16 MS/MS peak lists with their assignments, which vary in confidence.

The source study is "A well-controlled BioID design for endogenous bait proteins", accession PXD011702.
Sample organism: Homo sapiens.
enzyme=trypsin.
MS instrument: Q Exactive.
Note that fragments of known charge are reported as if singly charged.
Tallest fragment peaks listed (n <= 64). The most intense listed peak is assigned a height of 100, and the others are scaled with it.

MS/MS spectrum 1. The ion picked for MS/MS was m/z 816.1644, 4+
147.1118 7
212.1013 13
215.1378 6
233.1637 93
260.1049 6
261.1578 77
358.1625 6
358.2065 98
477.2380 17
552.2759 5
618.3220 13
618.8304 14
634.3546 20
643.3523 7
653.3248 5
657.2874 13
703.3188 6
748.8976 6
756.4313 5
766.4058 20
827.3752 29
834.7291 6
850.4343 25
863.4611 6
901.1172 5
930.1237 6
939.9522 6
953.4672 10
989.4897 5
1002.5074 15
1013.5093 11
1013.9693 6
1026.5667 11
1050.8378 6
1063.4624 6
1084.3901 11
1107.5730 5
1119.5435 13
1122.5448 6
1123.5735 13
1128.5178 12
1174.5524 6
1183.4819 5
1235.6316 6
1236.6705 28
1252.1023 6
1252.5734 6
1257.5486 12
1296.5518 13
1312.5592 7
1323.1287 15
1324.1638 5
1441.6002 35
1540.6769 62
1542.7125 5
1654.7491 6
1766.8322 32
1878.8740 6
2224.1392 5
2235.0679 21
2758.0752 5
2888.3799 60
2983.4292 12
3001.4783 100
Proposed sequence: LFLTATLHEPIMQLLVEDEDHLETDPNK
Assignment confidence: 99%
Precursor mass error: +0.3 ppm
Bond coverage: 14 of 27
From protein: GTPase-activating protein and VPS9 domain-containing protein 1 (GAPVD1, Q14C86)
Neutral mass: 3260.628 Da
Fragment assignments:
147.1118 7 y1
212.1013 13 int PN
215.1378 6 int LT
233.1637 93 a2
260.1049 6 int MQ
261.1578 77 b2
358.1625 6 unknown
358.2065 98 y3
477.2380 17 y8²⁺
552.2759 5 unknown
618.3220 13 unknown
618.8304 14 unknown
634.3546 20 unknown
643.3523 7 unknown
653.3248 5 unknown
657.2874 13 unknown
703.3188 6 y6
748.8976 6 unknown
756.4313 5 unknown
766.4058 20 unknown
827.3752 29 y14²⁺
834.7291 6 y21³⁺
850.4343 25 unknown
863.4611 6 unknown
901.1172 5 unknown
930.1237 6 unknown
939.9522 6 unknown
953.4672 10 y8
989.4897 5 unknown
1002.5074 15 unknown
1013.5093 11 unknown
1013.9693 6 unknown
1026.5667 11 b9
1050.8378 6 unknown
1063.4624 6 unknown
1084.3901 11 unknown
1107.5730 5 unknown
1119.5435 13 unknown
1122.5448 6 unknown
1123.5735 13 unknown
1128.5178 12 unknown
1174.5524 6 y20-NH3²⁺
1183.4819 5 unknown
1235.6316 6 unknown
1236.6705 28 unknown
1252.1023 6 unknown
1252.5734 6 unknown
1257.5486 12 unknown
1296.5518 13 unknown
1312.5592 7 y11
1323.1287 15 unknown
1324.1638 5 unknown
1441.6002 35 y12
1540.6769 62 y13
1542.7125 5 unknown
1654.7491 6 unknown
1766.8322 32 y15
1878.8740 6 unknown
2224.1392 5 unknown
2235.0679 21 unknown
2758.0752 5 unknown
2888.3799 60 y25
2983.4292 12 b26-H2O
3001.4783 100 b26

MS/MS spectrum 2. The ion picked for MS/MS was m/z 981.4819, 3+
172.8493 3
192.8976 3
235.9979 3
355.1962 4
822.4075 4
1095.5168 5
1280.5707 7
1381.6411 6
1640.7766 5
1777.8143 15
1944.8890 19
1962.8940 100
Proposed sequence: HPYAYLPFSAGSRNCIGQEFAMIELK
Assignment confidence: 60%
Alternative assignments: none of these [40%]
Neutral mass: 2941.424 Da
Fragment assignments:
172.8493 3 unknown
192.8976 3 unknown
235.9979 3 unknown
355.1962 4 unknown
822.4075 4 unknown
1095.5168 5 unknown
1280.5707 7 unknown
1381.6411 6 unknown
1640.7766 5 unknown
1777.8143 15 b16
1944.8890 19 b18-H2O
1962.8940 100 b18

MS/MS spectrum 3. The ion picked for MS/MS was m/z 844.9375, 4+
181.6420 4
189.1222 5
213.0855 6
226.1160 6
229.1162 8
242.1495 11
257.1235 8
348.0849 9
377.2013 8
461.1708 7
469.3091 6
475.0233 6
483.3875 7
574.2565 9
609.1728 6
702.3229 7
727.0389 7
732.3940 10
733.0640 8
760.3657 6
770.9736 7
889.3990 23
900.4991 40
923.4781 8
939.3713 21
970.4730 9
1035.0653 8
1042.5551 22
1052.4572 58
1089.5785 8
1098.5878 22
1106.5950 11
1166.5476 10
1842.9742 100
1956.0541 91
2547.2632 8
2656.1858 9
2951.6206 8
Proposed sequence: ILQM(ox)EEEYIQQLCEDIIQLKPDVVITEK
Assignment confidence: 90%
Precursor mass error: +0.5 ppm
Bond coverage: 8 of 27
From protein: T-complex protein 1 subunit gamma (CCT3, P49368)
Neutral mass: 3375.721 Da
Fragment assignments:
181.6420 4 unknown
189.1222 5 unknown
213.0855 6 int PD
226.1160 6 unknown
229.1162 8 int DI
242.1495 11 int LQ
257.1235 8 int QQ
348.0849 9 int CED
377.2013 8 y3
461.1708 7 int LCED
469.3091 6 unknown
475.0233 6 unknown
483.3875 7 unknown
574.2565 9 unknown
609.1728 6 unknown
702.3229 7 unknown
727.0389 7 unknown
732.3940 10 unknown
733.0640 8 unknown
760.3657 6 unknown
770.9736 7 unknown
889.3990 23 b7
900.4991 40 y8
923.4781 8 unknown
939.3713 21 unknown
970.4730 9 unknown
1035.0653 8 unknown
1042.5551 22 y18²⁺
1052.4572 58 b8
1089.5785 8 unknown
1098.5878 22 unknown
1106.5950 11 y19²⁺
1166.5476 10 unknown
1842.9742 100 y16
1956.0541 91 y17
2547.2632 8 unknown
2656.1858 9 unknown
2951.6206 8 unknown

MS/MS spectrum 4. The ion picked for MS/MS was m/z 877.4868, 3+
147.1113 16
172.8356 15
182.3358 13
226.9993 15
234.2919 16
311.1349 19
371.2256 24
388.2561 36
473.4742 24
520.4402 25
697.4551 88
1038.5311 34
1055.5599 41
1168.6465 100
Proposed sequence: FYTENGVLLLAQLLNEDPVLQLK
Assignment confidence: 90%
Precursor mass error: +0.7 ppm
Bond coverage: 6 of 22
From protein: Rab3 GTPase-activating protein non-catalytic subunit (RAB3GAP2, Q9H2M9)
Neutral mass: 2629.439 Da
Fragment assignments:
147.1113 16 y1
172.8356 15 unknown
182.3358 13 unknown
226.9993 15 unknown
234.2919 16 unknown
311.1349 19 b2
371.2256 24 y3-NH3
388.2561 36 y3
473.4742 24 unknown
520.4402 25 unknown
697.4551 88 y6
1038.5311 34 y9-NH3
1055.5599 41 y9
1168.6465 100 y10

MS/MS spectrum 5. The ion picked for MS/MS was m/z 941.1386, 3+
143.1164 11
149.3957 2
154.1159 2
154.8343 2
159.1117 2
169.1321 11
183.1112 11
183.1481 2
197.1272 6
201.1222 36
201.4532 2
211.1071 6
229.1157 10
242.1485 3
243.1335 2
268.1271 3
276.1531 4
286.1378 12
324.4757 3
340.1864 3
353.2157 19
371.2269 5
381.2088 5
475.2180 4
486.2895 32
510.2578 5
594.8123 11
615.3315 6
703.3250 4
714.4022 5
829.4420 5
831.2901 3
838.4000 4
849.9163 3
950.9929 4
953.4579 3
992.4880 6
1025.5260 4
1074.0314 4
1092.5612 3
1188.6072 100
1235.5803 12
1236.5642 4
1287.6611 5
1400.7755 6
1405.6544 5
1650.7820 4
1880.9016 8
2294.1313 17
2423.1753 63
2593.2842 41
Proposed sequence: EVGIEFMDLYSHLVPVYDVEPLEK
Assignment confidence: 99%
Precursor mass error: +0.3 ppm
Bond coverage: 14 of 23
From protein: Pre-mRNA-processing-splicing factor 8 (PRPF8, Q6P2Q9)
Neutral mass: 2820.394 Da
Fragment assignments:
143.1164 11 unknown
149.3957 2 unknown
154.1159 2 unknown
154.8343 2 unknown
159.1117 2 unknown
169.1321 11 int VP-CO
183.1112 11 unknown
183.1481 2 unknown
197.1272 6 int VP
201.1222 36 a2
201.4532 2 unknown
211.1071 6 b2-H2O
229.1157 10 b2
242.1485 3 unknown
243.1335 2 int IE
268.1271 3 b3-H2O
276.1531 4 y2
286.1378 12 b3
324.4757 3 unknown
340.1864 3 int EPL
353.2157 19 unknown
371.2269 5 y3-H2O
381.2088 5 b4-H2O
475.2180 4 int PVYD
486.2895 32 y4
510.2578 5 b5-H2O
594.8123 11 y10²⁺
615.3315 6 y5
703.3250 4 int PVYDVE
714.4022 5 y6
829.4420 5 unknown
831.2901 3 unknown
838.4000 4 unknown
849.9163 3 unknown
950.9929 4 y16²⁺
953.4579 3 unknown
992.4880 6 y8
1025.5260 4 unknown
1074.0314 4 y18²⁺
1092.5612 3 unknown
1188.6072 100 y10
1235.5803 12 unknown
1236.5642 4 unknown
1287.6611 5 y11
1400.7755 6 y12
1405.6544 5 unknown
1650.7820 4 unknown
1880.9016 8 unknown
2294.1313 17 y19
2423.1753 63 y20
2593.2842 41 y22

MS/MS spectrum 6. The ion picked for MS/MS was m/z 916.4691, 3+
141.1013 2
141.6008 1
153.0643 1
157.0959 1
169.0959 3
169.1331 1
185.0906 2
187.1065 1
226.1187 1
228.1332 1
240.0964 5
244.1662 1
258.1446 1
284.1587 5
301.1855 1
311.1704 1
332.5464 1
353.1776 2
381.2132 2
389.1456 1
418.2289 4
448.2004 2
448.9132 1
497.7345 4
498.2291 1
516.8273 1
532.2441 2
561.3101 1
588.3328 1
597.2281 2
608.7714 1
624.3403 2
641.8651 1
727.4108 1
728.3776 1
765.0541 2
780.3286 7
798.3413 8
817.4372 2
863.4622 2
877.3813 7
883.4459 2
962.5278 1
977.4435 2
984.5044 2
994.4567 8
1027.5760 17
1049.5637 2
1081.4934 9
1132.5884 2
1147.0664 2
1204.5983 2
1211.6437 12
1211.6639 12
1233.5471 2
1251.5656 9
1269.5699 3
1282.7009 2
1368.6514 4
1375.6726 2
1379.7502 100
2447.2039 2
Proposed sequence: QPSWDPSPVSSTVPAPSPLSAAAVSPSK
Assignment confidence: 85%
Alternative assignments: none of these [15%]
Precursor mass error: +1.5 ppm
Bond coverage: 12 of 27
From protein: Reticulon-4 (RTN4, Q9NQC3)
Neutral mass: 2746.385 Da
Fragment assignments:
141.1013 2 int PA-CO
141.6008 1 unknown
153.0643 1 unknown
157.0959 1 y3-H2O²⁺
169.0959 3 int PA
169.1331 1 unknown
185.0906 2 int PS
187.1065 1 int VS
226.1187 1 b2
228.1332 1 unknown
240.0964 5 unknown
244.1662 1 unknown
258.1446 1 int AVS
284.1587 5 int SPV
301.1855 1 unknown
311.1704 1 unknown
332.5464 1 unknown
353.1776 2 unknown
381.2132 2 int PSPV
389.1456 1 int SWD
418.2289 4 y4
448.2004 2 unknown
448.9132 1 unknown
497.7345 4 unknown
498.2291 1 unknown
516.8273 1 unknown
532.2441 2 unknown
561.3101 1 unknown
588.3328 1 y6
597.2281 2 b5-NH3
608.7714 1 unknown
624.3403 2 unknown
641.8651 1 unknown
727.4108 1 unknown
728.3776 1 unknown
765.0541 2 unknown
780.3286 7 b7-H2O
798.3413 8 b7
817.4372 2 y9
863.4622 2 unknown
877.3813 7 b8-H2O
883.4459 2 unknown
962.5278 1 unknown
977.4435 2 b9-NH3
984.5044 2 unknown
994.4567 8 b9
1027.5760 17 y11
1049.5637 2 unknown
1081.4934 9 b10
1132.5884 2 unknown
1147.0664 2 unknown
1204.5983 2 unknown
1211.6437 12 unknown
1211.6639 12 y13
1233.5471 2 unknown
1251.5656 9 b12-H2O
1269.5699 3 b12
1282.7009 2 y14
1368.6514 4 b13
1375.6726 2 unknown
1379.7502 100 y15
2447.2039 2 unknown

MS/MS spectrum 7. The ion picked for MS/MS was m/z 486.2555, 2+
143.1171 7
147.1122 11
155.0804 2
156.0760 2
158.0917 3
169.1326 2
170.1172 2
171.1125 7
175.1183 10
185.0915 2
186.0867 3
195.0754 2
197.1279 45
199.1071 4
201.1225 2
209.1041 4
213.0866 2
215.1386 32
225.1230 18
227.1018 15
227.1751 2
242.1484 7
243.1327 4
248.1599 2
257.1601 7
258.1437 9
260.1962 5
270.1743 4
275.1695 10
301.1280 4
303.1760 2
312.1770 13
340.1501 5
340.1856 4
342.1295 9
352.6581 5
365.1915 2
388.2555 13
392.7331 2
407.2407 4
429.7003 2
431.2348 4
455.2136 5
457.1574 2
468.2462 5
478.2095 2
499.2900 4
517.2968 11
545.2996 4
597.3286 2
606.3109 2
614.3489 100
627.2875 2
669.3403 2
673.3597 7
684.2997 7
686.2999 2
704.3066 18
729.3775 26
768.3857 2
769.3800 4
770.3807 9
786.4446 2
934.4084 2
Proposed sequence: ELDPQELK
Assignment confidence: 50%
Alternative assignments: none of these [50%]
Neutral mass: 970.496 Da
Fragment assignments:
143.1171 7 unknown
147.1122 11 y1
155.0804 2 unknown
156.0760 2 unknown
158.0917 3 unknown
169.1326 2 unknown
170.1172 2 unknown
171.1125 7 unknown
175.1183 10 unknown
185.0915 2 int DP-CO
186.0867 3 unknown
195.0754 2 unknown
197.1279 45 unknown
199.1071 4 unknown
201.1225 2 unknown
209.1041 4 unknown
213.0866 2 int DP
215.1386 32 a2
225.1230 18 b2-H2O
227.1018 15 unknown
227.1751 2 unknown
242.1484 7 unknown
243.1327 4 b2
248.1599 2 unknown
257.1601 7 unknown
258.1437 9 unknown
260.1962 5 y2
270.1743 4 unknown
275.1695 10 unknown
301.1280 4 unknown
303.1760 2 unknown
312.1770 13 unknown
340.1501 5 b3-H2O
340.1856 4 unknown
342.1295 9 unknown
352.6581 5 unknown
365.1915 2 y6²⁺
388.2555 13 unknown
392.7331 2 unknown
407.2407 4 unknown
429.7003 2 unknown
431.2348 4 unknown
455.2136 5 b4
457.1574 2 unknown
468.2462 5 int PQEL
478.2095 2 unknown
499.2900 4 y4-H2O
517.2968 11 y4
545.2996 4 unknown
597.3286 2 y5-NH3
606.3109 2 unknown
614.3489 100 y5
627.2875 2 unknown
669.3403 2 unknown
673.3597 7 unknown
684.2997 7 unknown
686.2999 2 unknown
704.3066 18 unknown
729.3775 26 y6
768.3857 2 unknown
769.3800 4 unknown
770.3807 9 unknown
786.4446 2 unknown
934.4084 2 unknown

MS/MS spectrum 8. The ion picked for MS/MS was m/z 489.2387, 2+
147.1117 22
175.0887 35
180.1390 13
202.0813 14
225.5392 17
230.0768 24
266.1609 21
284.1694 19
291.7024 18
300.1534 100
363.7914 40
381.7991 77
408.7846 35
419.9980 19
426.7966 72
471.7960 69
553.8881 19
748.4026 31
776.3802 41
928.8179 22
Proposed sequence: none found
Neutral mass: 976.463 Da

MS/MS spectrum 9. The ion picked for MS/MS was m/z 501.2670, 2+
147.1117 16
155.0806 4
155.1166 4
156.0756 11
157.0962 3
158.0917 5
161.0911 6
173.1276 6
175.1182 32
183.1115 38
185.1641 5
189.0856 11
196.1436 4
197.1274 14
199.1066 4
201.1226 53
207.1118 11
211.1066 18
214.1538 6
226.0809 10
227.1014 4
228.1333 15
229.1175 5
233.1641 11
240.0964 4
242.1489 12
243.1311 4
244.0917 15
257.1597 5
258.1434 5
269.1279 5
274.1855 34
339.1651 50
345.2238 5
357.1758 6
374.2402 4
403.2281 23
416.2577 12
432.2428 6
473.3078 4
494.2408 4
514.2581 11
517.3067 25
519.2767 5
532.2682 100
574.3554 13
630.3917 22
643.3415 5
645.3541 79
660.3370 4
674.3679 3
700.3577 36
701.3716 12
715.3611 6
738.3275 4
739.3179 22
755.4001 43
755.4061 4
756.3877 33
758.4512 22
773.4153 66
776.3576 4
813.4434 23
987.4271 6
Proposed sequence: unknown
Neutral mass: 1000.519 Da

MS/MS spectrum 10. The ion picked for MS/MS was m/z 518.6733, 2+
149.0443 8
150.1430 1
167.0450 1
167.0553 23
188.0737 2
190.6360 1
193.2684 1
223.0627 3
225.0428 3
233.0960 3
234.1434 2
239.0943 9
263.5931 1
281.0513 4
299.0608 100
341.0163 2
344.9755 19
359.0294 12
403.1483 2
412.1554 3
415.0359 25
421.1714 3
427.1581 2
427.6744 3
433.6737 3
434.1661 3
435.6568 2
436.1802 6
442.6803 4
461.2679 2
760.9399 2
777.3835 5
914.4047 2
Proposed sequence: no peptide assigned
Neutral mass: 1035.332 Da

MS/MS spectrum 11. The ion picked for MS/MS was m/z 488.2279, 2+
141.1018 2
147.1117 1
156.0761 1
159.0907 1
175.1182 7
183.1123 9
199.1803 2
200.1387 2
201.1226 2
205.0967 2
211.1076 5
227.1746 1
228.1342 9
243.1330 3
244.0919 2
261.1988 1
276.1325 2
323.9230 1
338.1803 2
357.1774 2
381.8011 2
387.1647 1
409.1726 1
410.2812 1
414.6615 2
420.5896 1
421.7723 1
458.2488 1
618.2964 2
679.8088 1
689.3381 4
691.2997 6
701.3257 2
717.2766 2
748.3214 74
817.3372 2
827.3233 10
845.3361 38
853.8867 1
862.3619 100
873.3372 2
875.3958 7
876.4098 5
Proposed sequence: none found
Neutral mass: 974.441 Da

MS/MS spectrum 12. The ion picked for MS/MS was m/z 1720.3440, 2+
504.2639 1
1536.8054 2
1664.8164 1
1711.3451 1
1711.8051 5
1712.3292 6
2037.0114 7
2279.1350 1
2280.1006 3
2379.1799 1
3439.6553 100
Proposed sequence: GVDNTFADELVELSTALEHQEYITFLEDLK
Assignment confidence: 60%
Alternative assignments: none of these [40%]
Neutral mass: 3438.673 Da
Fragment assignments:
504.2639 1 y4
1536.8054 2 unknown
1664.8164 1 y13
1711.3451 1 p-H2O²⁺
1711.8051 5 p-NH3²⁺
1712.3292 6 unknown
2037.0114 7 y17
2279.1350 1 y19
2280.1006 3 unknown
2379.1799 1 unknown
3439.6553 100 unknown

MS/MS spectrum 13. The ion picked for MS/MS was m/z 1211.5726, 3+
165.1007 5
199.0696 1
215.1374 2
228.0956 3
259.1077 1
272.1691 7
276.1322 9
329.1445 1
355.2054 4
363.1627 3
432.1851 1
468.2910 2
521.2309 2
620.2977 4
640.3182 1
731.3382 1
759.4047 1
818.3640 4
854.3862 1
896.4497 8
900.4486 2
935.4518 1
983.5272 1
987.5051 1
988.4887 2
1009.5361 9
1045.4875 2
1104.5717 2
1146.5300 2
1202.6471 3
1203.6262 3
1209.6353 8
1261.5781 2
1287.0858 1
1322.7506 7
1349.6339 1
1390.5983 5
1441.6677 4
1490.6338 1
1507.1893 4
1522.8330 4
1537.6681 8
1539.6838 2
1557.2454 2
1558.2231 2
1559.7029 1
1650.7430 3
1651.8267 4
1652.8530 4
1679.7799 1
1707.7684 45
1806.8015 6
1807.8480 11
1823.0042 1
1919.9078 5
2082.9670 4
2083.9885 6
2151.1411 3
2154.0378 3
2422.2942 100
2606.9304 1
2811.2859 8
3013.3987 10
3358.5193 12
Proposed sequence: FQSSAVMALQEAC[+58.0055]ESYLVGLFEDTNLC[+58.0055]VIHAK
Assignment confidence: 90%
From protein: Histone H3.1t (H3-4, Q16695)
Neutral mass: 3631.696 Da
Fragment assignments:
165.1007 5 unknown
199.0696 1 unknown
215.1374 2 unknown
228.0956 3 unknown
259.1077 1 b2-NH3
272.1691 7 unknown
276.1322 9 b2
329.1445 1 unknown
355.2054 4 y3
363.1627 3 b3
432.1851 1 b4-H2O
468.2910 2 y4
521.2309 2 b5
620.2977 4 b6
640.3182 1 unknown
731.3382 1 unknown
759.4047 1 unknown
818.3640 4 unknown
854.3862 1 unknown
896.4497 8 unknown
900.4486 2 unknown
935.4518 1 b9
983.5272 1 unknown
987.5051 1 unknown
988.4887 2 y17-NH3²⁺
1009.5361 9 unknown
1045.4875 2 unknown
1104.5717 2 unknown
1146.5300 2 unknown
1202.6471 3 unknown
1203.6262 3 unknown
1209.6353 8 unknown
1261.5781 2 unknown
1287.0858 1 unknown
1322.7506 7 unknown
1349.6339 1 unknown
1390.5983 5 unknown
1441.6677 4 y25²⁺
1490.6338 1 unknown
1507.1893 4 y26²⁺
1522.8330 4 unknown
1537.6681 8 unknown
1539.6838 2 unknown
1557.2454 2 unknown
1558.2231 2 unknown
1559.7029 1 unknown
1650.7430 3 unknown
1651.8267 4 unknown
1652.8530 4 unknown
1679.7799 1 unknown
1707.7684 45 unknown
1806.8015 6 unknown
1807.8480 11 unknown
1823.0042 1 unknown
1919.9078 5 unknown
2082.9670 4 unknown
2083.9885 6 unknown
2151.1411 3 unknown
2154.0378 3 unknown
2422.2942 100 unknown
2606.9304 1 unknown
2811.2859 8 y24
3013.3987 10 y26
3358.5193 12 unknown

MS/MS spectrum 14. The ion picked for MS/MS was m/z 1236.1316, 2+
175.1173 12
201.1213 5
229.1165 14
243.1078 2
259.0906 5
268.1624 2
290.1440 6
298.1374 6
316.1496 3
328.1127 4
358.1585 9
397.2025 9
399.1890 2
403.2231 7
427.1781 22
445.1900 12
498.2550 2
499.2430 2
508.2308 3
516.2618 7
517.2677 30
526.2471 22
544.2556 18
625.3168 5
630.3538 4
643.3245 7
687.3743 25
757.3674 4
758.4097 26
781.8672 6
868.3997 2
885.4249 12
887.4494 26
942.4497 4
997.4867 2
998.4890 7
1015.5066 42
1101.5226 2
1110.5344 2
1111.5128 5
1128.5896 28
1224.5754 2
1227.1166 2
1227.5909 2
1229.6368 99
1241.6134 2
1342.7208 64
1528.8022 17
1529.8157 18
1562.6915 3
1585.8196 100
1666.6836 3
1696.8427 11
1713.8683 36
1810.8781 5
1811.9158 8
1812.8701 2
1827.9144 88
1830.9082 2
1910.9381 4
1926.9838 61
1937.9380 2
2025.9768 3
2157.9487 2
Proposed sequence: no peptide assigned
Neutral mass: 2470.249 Da

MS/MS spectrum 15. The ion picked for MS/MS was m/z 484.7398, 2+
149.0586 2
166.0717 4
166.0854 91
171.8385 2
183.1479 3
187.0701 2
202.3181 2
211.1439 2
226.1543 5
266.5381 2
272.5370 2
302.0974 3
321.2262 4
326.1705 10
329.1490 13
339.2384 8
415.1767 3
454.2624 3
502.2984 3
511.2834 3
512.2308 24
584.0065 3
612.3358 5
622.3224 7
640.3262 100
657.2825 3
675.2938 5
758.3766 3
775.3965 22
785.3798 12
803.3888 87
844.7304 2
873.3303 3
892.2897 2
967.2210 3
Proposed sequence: unknown
Neutral mass: 967.465 Da

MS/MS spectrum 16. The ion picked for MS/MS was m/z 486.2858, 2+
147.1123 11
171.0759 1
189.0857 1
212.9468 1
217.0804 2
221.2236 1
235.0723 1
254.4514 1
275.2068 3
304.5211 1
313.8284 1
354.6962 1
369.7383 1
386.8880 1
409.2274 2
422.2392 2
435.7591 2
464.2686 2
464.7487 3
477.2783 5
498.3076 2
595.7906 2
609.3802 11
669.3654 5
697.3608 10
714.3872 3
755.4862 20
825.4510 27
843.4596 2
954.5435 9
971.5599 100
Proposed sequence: TDNRPLKK
Assignment confidence: 55%
Alternative assignments: none of these [45%]
Neutral mass: 970.557 Da
Fragment assignments:
147.1123 11 y1
171.0759 1 unknown
189.0857 1 a2
212.9468 1 unknown
217.0804 2 b2
221.2236 1 unknown
235.0723 1 unknown
254.4514 1 unknown
275.2068 3 y2
304.5211 1 unknown
313.8284 1 unknown
354.6962 1 unknown
369.7383 1 unknown
386.8880 1 unknown
409.2274 2 unknown
422.2392 2 unknown
435.7591 2 y7²⁺
464.2686 2 unknown
464.7487 3 unknown
477.2783 5 p-H2O²⁺
498.3076 2 unknown
595.7906 2 unknown
609.3802 11 unknown
669.3654 5 a6
697.3608 10 b6
714.3872 3 unknown
755.4862 20 y6
825.4510 27 b7
843.4596 2 unknown
954.5435 9 unknown
971.5599 100 p